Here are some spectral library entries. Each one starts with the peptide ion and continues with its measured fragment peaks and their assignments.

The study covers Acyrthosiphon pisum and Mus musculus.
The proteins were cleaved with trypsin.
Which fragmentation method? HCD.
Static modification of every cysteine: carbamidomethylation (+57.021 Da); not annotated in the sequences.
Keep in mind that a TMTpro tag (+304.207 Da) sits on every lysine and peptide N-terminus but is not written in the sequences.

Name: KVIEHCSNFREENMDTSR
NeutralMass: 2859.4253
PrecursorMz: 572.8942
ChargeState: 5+
ions:
  - mz: 110.071
    intensity: 1000
    ion: "immonium H"
  - mz: 112.087
    intensity: 39
    ion: "immonium R-NH3"
  - mz: 120.081
    intensity: 49
    ion: "immonium F"
  - mz: 158.092
    intensity: 65
    ion: "y1-NH3"
  - mz: 175.119
    intensity: 171
    ion: "y1"
  - mz: 230.170
    intensity: 47
  - mz: 245.124
    intensity: 44
    ion: "y2-NH3"
  - mz: 305.214
    intensity: 39
    ion: "whole tag"
  - mz: 363.199
    intensity: 397
    ion: "y3"
  - mz: 369.262
    intensity: 145
    ion: "b1++"
  - mz: 388.288
    intensity: 64
  - mz: 404.799
    intensity: 51
  - mz: 405.929
    intensity: 121
    ion: "b5+++"
  - mz: 411.604
    intensity: 56
  - mz: 418.796
    intensity: 347
    ion: "b2++"
  - mz: 449.940
    intensity: 83
  - mz: 451.254
    intensity: 62
  - mz: 461.341
    intensity: 54
  - mz: 475.338
    intensity: 295
    ion: "b3++"
  - mz: 478.226
    intensity: 148
    ion: "y4"
  - mz: 525.862
    intensity: 135
  - mz: 539.359
    intensity: 71
  - mz: 539.860
    intensity: 958
    ion: "b4++"
  - mz: 569.490
    intensity: 101
    ion: "p-NH3^5"
  - mz: 569.689
    intensity: 76
    ion: "p-NH3^5 M+1"
  - mz: 569.889
    intensity: 38
    ion: "p-NH3^5 M+2"
  - mz: 594.392
    intensity: 78
  - mz: 594.918
    intensity: 104
    ion: "y14+++"
  - mz: 608.389
    intensity: 178
    ion: "b5++"
  - mz: 609.266
    intensity: 71
    ion: "y5"
  - mz: 642.786
    intensity: 62
    ion: "y10++"
  - mz: 672.581
    intensity: 52
  - mz: 672.829
    intensity: 92
  - mz: 673.080
    intensity: 80
  - mz: 676.834
    intensity: 144
  - mz: 677.084
    intensity: 282
  - mz: 677.335
    intensity: 329
  - mz: 699.807
    intensity: 143
    ion: "y11++"
  - mz: 723.309
    intensity: 103
    ion: "y6"
  - mz: 734.814
    intensity: 56
    ion: "y12-NH3++"
  - mz: 743.323
    intensity: 634
    ion: "y12++"
  - mz: 751.396
    intensity: 85
    ion: "b13+++"
  - mz: 794.550
    intensity: 42
  - mz: 814.332
    intensity: 55
    ion: "y13-H2O++"
  - mz: 814.829
    intensity: 106
    ion: "y13-NH3++"
  - mz: 823.338
    intensity: 833
    ion: "y13++"
  - mz: 850.070
    intensity: 54
  - mz: 850.737
    intensity: 85
  - mz: 852.351
    intensity: 53
    ion: "y7"
  - mz: 883.356
    intensity: 42
    ion: "y14-NH3++"
  - mz: 891.868
    intensity: 250
    ion: "y14++"
  - mz: 901.500
    intensity: 39
  - mz: 922.592
    intensity: 72
  - mz: 923.593
    intensity: 109
  - mz: 947.384
    intensity: 52
    ion: "y15-H2O++"
  - mz: 956.389
    intensity: 174
    ion: "y15++"
  - mz: 981.394
    intensity: 84
    ion: "y8"
  - mz: 986.434
    intensity: 82
  - mz: 989.443
    intensity: 117
  - mz: 990.443
    intensity: 156
  - mz: 1012.931
    intensity: 97
    ion: "y16++"
  - mz: 1062.465
    intensity: 77
    ion: "y17++"
  - mz: 1123.447
    intensity: 74
  - mz: 1283.478
    intensity: 79
Probability: 0.99